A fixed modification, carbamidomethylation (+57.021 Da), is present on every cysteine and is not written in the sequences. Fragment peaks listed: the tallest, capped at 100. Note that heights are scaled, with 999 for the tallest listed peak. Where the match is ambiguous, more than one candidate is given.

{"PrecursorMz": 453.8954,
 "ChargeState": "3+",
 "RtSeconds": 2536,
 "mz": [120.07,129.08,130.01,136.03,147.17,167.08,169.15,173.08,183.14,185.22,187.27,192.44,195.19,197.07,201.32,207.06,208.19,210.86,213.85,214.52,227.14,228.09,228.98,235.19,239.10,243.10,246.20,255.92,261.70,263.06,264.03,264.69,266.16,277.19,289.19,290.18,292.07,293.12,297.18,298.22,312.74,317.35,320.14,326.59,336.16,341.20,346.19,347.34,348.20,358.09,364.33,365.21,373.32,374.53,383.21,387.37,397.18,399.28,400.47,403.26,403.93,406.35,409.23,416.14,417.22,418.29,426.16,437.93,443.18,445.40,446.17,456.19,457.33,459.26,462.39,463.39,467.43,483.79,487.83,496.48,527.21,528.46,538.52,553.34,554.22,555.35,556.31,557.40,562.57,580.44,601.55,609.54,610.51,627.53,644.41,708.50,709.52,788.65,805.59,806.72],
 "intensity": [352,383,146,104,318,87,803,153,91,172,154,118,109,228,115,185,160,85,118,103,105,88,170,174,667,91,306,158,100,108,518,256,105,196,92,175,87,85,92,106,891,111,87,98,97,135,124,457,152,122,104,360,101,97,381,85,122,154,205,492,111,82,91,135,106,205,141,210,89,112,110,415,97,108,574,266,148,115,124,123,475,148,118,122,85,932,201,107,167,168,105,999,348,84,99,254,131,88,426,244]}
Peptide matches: {"THCGVPVFN[Deamidated]TVK": "firm"}
Molecular formula: C60H94N16O18S
Bonds covered: 10 of 11
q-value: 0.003
Protein's organism: Methylorubrum extorquens
Precursor neutral mass: 1358.664 Da
Stretches of unproven order: T1-H2
Assignments:
147.17	y1
239.10	b2
246.20	y2
347.34	y3
399.28	b3
403.26	y7 2+
456.19	b4
457.33	b4 isotope
462.39	y4
555.35	b5
556.31	b5 isotope
609.54	y5
610.51	y5 isotope
708.50	y6
709.52	y6 isotope
805.59	y7
806.72	y7 isotope

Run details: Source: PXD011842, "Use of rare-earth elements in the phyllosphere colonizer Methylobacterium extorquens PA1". The sample was sourced from Methylorubrum extorquens PA1. Experimental condition: strain: PA1; material: bacterial cells. Proteolysis: trypsin. Recorded with HCD fragmentation (instrument: Orbitrap Fusion). Fragment m/z values are accurate only to about 0.5.